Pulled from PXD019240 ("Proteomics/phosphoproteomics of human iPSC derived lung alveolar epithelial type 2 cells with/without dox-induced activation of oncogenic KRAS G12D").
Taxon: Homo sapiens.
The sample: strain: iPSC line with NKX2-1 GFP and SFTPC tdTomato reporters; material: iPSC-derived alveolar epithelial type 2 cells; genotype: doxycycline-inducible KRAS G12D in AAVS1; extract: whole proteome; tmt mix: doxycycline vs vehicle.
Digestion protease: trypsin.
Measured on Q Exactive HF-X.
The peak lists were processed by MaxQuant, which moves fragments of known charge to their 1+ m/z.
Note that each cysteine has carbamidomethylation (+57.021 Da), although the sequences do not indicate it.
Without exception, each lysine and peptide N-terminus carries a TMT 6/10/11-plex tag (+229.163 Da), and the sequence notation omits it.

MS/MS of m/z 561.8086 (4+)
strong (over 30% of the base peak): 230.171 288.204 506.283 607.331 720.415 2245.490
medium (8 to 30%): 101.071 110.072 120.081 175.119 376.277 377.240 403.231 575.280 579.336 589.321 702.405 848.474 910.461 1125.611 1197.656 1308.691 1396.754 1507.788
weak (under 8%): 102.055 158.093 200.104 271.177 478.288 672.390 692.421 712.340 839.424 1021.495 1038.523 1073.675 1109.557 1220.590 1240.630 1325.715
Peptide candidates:
#1 FETLQAQAGKHGDDLR, secure, 99%
Mods: only the fixed ones
Calculated mass: 2243.2064 Da
Precursor error: -0.5 ppm
Protein match: Keratin, type II cytoskeletal 7 (KRT7, P08729)
Location: 287-302
Measured neutral mass: 2243.205 Da
Residues the ladder does not order: A8-K10, G12-D13
What each peak is:
ion	m/z
imm. Q	101.071
imm. E	102.055
imm. H	110.072
imm. F	120.081
y1-NH3	158.093
y1	175.119
int QA	200.104
tag ion	230.171
y2-NH3	271.177
y2	288.204
b1	377.240
y3	403.231
a2	478.288
b2	506.283
y5	575.280
a3	579.336
b3-H2O	589.321
b3	607.331
a4	692.421
b4-H2O	702.405
y6	712.340
b4	720.415
b5	848.474
y9	1197.656
y10-NH3	1308.691
y10	1325.715
y11	1396.754
y12-NH3	1507.788